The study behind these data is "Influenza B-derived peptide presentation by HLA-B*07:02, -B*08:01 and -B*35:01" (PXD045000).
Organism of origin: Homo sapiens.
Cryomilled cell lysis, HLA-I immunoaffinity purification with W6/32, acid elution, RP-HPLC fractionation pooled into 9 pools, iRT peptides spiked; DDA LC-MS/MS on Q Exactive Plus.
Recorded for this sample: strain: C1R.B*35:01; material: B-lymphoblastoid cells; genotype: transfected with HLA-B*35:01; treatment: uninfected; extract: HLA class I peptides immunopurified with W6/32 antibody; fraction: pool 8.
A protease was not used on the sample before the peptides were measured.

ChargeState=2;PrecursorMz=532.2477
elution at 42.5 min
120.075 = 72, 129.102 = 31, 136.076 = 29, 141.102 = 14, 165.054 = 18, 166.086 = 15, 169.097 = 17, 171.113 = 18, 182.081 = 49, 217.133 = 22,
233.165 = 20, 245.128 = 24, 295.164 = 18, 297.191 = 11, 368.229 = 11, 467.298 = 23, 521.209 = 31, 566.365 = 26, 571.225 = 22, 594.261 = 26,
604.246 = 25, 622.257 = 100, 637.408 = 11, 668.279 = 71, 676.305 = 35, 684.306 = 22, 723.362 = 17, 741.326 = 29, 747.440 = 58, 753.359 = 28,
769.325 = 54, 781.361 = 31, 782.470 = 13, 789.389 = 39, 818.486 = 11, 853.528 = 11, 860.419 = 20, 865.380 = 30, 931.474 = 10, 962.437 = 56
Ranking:
1. TPDGNHFLY, confident, 99%
Chemical formula: C49H66N12O15
Calculated mass: 1062.4771 Da
Mass error: +3.6 ppm
Bonds covered: 5 of 8
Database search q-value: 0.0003
Protein match: DDB1- and CUL4-associated factor 11 (DCAF11, Q8TEB1)
Species: Homo sapiens
Neutral mass: 1062.481 Da
Peak annotations: 182.081 = y(1), 295.164 = y(2), 865.380 = y(7), 962.437 = y(8), 622.257 = b(6), 769.325 = b(7), 676.305 = y(5)-NH3, 604.246 = b(6)-H2O, 171.113 = a(2), 594.261 = a(6), 741.326 = a(7), 521.209 = int PDGNH, 668.279 = int PDGNHF, 136.076 = immonium Y